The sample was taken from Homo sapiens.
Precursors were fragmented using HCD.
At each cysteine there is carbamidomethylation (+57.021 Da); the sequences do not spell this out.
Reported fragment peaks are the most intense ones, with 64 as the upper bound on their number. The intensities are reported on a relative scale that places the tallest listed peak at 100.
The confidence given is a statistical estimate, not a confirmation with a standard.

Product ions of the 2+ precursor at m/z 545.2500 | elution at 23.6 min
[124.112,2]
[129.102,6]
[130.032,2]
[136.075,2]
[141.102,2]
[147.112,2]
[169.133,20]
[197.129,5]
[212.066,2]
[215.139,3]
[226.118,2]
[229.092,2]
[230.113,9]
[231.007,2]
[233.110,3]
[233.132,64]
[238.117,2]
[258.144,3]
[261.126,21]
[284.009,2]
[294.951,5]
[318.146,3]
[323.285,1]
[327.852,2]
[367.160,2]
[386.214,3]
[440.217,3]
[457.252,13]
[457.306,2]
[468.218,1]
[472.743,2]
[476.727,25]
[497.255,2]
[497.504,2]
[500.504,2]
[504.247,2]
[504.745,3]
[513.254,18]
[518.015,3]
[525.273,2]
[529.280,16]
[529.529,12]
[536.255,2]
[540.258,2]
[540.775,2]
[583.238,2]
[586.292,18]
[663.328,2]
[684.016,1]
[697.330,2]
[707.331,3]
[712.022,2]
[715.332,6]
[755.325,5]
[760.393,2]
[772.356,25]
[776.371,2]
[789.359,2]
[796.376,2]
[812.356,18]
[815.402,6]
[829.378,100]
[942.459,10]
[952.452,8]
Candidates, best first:
#1 M(ox)LGGEEARPN | 0.99
PTMs: oxidation on M1
Chemical formula: C43H72N14O17S
Theoretical neutral mass: 1088.4921 Da
Share of listed intensity explained: 65%
Neutral mass: 1088.485 Da
Residues the ladder does not order: P9-N10
Peaks accounted for: y2 +PN (230.113), y3 +R (386.214), y4 +A (457.252), y5 +E (586.292), y6 +E (715.332), y7 +G (772.356), y8 +G (829.378), y9 +L (942.459), b2 +M(ox)L (261.126), b3 +G (318.146), y6-H2O (697.330), y7-NH3 (755.325), y8-NH3 (812.356), b2-CH4SO (197.129), a2 (233.132), parent-CH4SO²⁺ (513.254)